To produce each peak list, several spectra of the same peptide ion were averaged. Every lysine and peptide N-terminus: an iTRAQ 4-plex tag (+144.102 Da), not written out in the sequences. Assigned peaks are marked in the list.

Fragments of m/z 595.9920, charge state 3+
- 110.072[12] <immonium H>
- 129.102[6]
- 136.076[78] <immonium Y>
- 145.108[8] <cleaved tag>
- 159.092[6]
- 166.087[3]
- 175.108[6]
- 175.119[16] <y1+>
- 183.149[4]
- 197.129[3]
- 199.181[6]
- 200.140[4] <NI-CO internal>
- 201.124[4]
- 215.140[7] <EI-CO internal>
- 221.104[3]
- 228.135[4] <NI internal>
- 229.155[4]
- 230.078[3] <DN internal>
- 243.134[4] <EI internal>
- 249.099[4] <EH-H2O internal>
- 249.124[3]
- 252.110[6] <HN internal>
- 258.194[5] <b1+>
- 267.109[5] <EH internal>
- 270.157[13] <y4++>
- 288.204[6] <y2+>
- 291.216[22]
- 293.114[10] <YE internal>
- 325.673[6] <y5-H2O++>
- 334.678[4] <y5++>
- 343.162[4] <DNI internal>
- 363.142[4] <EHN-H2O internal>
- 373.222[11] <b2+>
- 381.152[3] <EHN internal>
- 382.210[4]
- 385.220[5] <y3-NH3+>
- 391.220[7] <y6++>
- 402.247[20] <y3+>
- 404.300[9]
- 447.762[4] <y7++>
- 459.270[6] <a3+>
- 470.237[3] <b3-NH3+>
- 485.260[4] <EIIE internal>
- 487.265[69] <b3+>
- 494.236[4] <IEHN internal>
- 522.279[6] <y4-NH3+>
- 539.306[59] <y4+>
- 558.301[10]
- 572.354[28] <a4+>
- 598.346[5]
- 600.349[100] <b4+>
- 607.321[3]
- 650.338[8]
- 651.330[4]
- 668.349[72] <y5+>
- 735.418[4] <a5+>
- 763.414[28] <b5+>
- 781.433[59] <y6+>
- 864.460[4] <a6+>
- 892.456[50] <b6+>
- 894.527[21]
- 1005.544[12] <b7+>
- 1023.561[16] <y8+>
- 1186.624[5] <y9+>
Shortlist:
1. IDNIYEIIEHNLR - 99%
Mods: only the fixed ones
Molecular formula: C77[13C]3H128N21[15N]O24
Theoretical neutral mass: 1784.9543 Da
Bonds covered: 12 of 12
Stretches of unproven order: none

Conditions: The specimen is from Plasmodium falciparum. Fragmentation type: HCD.